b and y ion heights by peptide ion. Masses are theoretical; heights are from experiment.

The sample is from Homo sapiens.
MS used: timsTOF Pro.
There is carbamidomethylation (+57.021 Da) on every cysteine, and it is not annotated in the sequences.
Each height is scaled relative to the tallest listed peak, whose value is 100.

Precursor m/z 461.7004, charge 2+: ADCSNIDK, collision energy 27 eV
262.14 75 y2
489.27 70 y4
548.18 67 b5
576.30 47 y5
736.33 100 y6
851.36 72 y7

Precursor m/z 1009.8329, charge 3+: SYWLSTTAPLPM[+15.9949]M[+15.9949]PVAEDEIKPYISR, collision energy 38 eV
437.18 32 b3
438.77 84 y7^2
550.27 63 b4
635.35 27 y5
637.30 42 b5
738.35 36 b6
763.45 24 y6
839.39 39 b7
910.43 73 b8
1007.48 65 b9
1011.01 91 y17^2
1059.53 52 y18^2
1095.05 59 y19^2
1120.57 37 b10
1145.58 68 y20^2
1196.10 100 y21^2
1239.62 51 y22^2
1296.16 93 y23^2

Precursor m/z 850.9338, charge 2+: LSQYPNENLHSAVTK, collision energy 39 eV
329.18 85 b3
418.27 59 y4
492.25 64 b4
505.30 73 y5
642.36 100 y6
755.44 44 y7
998.53 75 y9
1112.57 25 y10
1209.62 9 y11
1354.64 52 b12
1372.69 34 y12

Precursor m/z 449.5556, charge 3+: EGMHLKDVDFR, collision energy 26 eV
446.75 69 y7^2
515.28 35 y8^2
536.28 60 y4
651.31 66 y5
779.40 62 y6
892.49 100 y7

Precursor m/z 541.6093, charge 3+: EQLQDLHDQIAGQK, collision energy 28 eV
332.19 71 y3
448.73 77 y8^2
626.82 62 y11^2
644.37 57 y6
683.36 100 y12^2
747.39 47 y13^2
759.40 57 y7
896.46 64 y8
979.45 36 b8
1107.51 22 b9

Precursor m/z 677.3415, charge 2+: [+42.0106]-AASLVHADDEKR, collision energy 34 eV
547.28 26 y4
621.34 100 b6
662.31 50 y5
922.43 13 b9
1169.59 34 y10

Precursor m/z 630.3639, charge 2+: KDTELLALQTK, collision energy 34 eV
345.18 83 b3
376.22 73 y3
489.30 75 y4
560.34 100 y5
587.30 37 b5
673.42 64 y6
700.39 40 b6
771.42 43 b7
786.51 39 y7
884.51 25 b8
915.55 54 y8
1012.57 65 b9
1016.60 51 y9
1131.63 45 y10

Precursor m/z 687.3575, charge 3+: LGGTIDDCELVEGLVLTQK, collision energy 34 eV
275.17 100 y2
489.30 56 y4
557.29 16 b6
588.37 31 y5
701.46 36 y6
758.48 35 y7
887.52 37 y8
961.39 25 b9
1074.48 44 b10
1173.55 86 b11